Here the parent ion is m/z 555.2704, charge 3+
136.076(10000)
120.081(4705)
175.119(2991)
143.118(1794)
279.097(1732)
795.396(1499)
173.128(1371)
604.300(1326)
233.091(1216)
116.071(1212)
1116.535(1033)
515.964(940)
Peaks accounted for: 175.119 y1+; 795.396 y6+; 1116.535 y9+; 279.097 b2+; 120.081 Imm-F; 136.076 Imm-Y
Top hit: YDVGLSSFFDTKER
How sure: 0.90
Chemical formula: C75H110N18O25 | Calculated monoisotopic mass: 1662.7890 Da | Cleavages seen: 4 of 13 | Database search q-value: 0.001 | Neutral mass: 1662.789 Da

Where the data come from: In terms of species, the sample is from Microbacterium sp. LEw-1055. Recorded for this sample: strain: Viu22. Proteins were digested with trypsin. The mass spectrometer was Q Exactive HF.